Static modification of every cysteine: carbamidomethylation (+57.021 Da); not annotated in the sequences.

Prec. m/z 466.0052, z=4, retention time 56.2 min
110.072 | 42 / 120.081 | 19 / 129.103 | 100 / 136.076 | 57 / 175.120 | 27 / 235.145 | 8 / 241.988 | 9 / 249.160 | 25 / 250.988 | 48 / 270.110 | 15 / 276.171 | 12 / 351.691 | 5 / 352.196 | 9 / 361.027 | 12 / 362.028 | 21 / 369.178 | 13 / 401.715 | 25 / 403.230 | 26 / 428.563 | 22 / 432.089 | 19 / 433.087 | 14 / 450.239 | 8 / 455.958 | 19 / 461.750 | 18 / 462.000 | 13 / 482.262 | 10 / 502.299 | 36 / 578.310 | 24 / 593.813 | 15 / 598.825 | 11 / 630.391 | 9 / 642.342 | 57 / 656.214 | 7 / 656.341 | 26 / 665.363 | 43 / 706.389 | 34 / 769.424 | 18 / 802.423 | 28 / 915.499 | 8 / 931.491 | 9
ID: KSSFKPGDVIHYVLDR [near certain]
PTMs: none
Formula: C85H133N23O24
Bonds covered: 10 of 15
Species: Homo sapiens
Observed mass: 1859.992 Da
Fragment matches:
110.072 | 42 (H immonium) / 120.081 | 19 (F immonium) / 129.103 | 100 (?) / 136.076 | 57 (Y immonium) / 175.120 | 27 (y1) / 235.145 | 8 (?) / 241.988 | 9 (?) / 249.160 | 25 (?) / 250.988 | 48 (?) / 270.110 | 15 (internal PGD) / 276.171 | 12 (internal FK) / 351.691 | 5 (?) / 352.196 | 9 (?) / 361.027 | 12 (?) / 362.028 | 21 (?) / 369.178 | 13 (internal PGDV) / 401.715 | 25 (y6^2) / 403.230 | 26 (y3) / 428.563 | 22 (y11^3) / 432.089 | 19 (?) / 433.087 | 14 (?) / 450.239 | 8 (b4) / 455.958 | 19 (?) / 461.750 | 18 (p-NH3^4) / 462.000 | 13 (p-NH3^4+i) / 482.262 | 10 (internal PGDVI) / 502.299 | 36 (y4) / 578.310 | 24 (y15^3) / 593.813 | 15 (y10^2) / 598.825 | 11 (b11^2) / 630.391 | 9 (?) / 642.342 | 57 (y11^2) / 656.214 | 7 (?) / 656.341 | 26 (?) / 665.363 | 43 (y5) / 706.389 | 34 (y12^2) / 769.424 | 18 (?) / 802.423 | 28 (y6) / 915.499 | 8 (y7) / 931.491 | 9 (?)

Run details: Material from Homo sapiens was analysed. Peptides were fragmented with HCD.